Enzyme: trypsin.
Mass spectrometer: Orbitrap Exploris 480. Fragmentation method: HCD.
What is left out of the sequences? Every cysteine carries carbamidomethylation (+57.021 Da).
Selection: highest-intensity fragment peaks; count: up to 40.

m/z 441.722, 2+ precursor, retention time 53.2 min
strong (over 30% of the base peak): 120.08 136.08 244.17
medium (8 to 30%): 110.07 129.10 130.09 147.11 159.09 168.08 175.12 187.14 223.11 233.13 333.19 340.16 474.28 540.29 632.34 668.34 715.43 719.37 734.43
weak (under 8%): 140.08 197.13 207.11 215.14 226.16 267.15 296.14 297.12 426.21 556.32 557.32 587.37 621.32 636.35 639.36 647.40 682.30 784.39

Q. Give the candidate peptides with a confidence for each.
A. YSDAIWK (confidence 0.95)

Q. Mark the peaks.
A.
136.08	imm. Y
719.37	y6
129.10	y1-H2O
147.11	y1
333.19	y2
223.11	a2
159.09	imm. W
632.34	y5
130.09	y1-NH3

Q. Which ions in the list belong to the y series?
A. y1, y2, y5 and y6.

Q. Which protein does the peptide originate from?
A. DUF349 domain-containing protein (BILFYP9_03243, A0A6N2WDB7, Bacteroides intestinalis), residues 424 to 430; it is shared, with other genes numbering 6.

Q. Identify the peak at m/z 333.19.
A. The peak at m/z 333.19 is assigned to y2, which represents the last 2 residues (WK), charge 1+.

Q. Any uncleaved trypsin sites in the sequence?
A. Count: 0.